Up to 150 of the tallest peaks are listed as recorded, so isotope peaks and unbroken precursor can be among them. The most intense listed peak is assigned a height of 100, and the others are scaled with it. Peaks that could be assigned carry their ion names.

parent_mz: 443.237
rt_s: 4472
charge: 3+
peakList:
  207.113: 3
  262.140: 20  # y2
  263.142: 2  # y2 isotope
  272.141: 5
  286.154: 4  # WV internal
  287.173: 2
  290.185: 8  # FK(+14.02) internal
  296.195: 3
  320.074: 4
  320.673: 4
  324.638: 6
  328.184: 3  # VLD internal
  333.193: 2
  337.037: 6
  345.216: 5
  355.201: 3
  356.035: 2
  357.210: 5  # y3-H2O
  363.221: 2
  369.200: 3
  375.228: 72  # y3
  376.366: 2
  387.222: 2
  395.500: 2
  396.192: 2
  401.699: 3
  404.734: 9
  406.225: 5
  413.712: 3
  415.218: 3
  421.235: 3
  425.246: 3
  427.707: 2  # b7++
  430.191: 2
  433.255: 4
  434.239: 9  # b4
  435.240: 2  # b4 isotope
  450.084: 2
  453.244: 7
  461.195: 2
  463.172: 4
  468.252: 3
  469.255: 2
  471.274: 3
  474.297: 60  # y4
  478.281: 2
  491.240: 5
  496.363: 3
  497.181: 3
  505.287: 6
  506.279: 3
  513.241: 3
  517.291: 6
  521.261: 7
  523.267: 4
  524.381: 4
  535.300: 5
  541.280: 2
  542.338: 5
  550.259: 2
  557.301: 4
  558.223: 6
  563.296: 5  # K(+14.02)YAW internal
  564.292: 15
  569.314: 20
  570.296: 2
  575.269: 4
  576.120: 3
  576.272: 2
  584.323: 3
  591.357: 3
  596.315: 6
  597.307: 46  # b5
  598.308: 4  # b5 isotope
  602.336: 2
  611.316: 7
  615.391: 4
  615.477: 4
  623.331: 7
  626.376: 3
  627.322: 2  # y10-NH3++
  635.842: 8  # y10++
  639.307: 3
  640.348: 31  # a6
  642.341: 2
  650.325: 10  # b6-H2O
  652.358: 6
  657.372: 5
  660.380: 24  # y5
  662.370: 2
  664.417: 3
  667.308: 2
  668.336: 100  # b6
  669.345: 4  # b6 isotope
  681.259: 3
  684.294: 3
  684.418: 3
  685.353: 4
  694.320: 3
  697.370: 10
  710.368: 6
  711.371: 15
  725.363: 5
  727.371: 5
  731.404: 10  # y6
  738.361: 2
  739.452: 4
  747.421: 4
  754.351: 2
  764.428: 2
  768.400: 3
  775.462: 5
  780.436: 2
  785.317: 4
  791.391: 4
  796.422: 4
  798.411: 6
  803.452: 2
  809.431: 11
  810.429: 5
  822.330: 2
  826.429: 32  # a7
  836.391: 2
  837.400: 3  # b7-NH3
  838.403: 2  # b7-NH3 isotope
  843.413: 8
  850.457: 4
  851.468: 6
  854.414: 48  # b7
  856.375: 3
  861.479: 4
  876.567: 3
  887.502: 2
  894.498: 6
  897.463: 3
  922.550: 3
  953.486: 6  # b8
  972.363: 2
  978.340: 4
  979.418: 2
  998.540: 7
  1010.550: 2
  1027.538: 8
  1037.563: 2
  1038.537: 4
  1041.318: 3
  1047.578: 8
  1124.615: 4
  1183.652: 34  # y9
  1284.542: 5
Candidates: {"GSFK(+14.02)YAWVLDK": "probable, 85%", "anything else": "unlikely, 15%"}
Matched intensity: 52%
Backbone bonds with an ion: 8 of 10
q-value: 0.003
Measured neutral mass: 1326.689 Da

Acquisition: Sample species: Homo sapiens. Sample details: material: esophageal biopsy. Proteolytic enzyme: trypsin. The measurements were made on timsTOF Pro 2.